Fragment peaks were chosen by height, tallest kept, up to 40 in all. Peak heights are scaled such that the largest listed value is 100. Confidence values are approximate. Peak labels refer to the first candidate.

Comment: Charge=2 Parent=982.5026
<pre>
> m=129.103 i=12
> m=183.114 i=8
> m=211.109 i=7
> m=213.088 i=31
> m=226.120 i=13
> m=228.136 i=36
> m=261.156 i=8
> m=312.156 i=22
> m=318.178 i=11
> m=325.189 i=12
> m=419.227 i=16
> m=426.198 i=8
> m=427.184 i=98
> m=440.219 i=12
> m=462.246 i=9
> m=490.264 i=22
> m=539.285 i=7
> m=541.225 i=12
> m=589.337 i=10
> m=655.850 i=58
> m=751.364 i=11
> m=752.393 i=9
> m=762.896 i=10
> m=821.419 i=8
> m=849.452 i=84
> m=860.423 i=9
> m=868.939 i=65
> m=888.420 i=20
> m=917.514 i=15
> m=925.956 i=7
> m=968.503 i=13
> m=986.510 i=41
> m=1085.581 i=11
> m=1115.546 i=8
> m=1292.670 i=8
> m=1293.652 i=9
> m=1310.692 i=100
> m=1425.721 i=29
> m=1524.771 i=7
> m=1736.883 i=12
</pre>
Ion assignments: 129.103 y1-H2O, 211.109 b2-NH3, 213.088 int. PD, 226.120 int. PQ, 228.136 b2, 261.156 y2, 312.156 int. PDV, 318.178 y3, 325.189 b3, 419.227 y4, 426.198 int. NPDV, 427.184 int. PDVD, 440.219 b4, 462.246 int. PQVH, 490.264 y5, 539.285 b5, 589.337 y6, 655.850 y12(2+), 751.364 b7, 752.393 y7, 762.896 y14(2+), 849.452 y8, 860.423 y16-NH3(2+), 868.939 y16(2+), 925.956 y17(2+), 968.503 y9-H2O, 986.510 y9, 1085.581 y10, 1115.546 b10, 1292.670 y12-H2O, 1293.652 y12-NH3, 1310.692 y12, 1425.721 y13, 1524.771 y14, 1736.883 y16
Sequence: INPDVDPQVHPYVATGNK - very high
PTMs: none | Calculated mass: 1962.9799 Da | Intensity explained: 93% | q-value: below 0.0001 | Order not shown by the fragments: N17-K18

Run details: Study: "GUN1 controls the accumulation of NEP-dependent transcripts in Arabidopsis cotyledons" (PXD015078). Species sampled: Arabidopsis thaliana. Conditions of this sample: strain: Col-0; genotype: wild type; material: seedlings (cotyledons); treatment: lincomycin; time: 6 days after sowing; extract: soluble protein fraction. The protease used was trypsin. MS used: Q Exactive.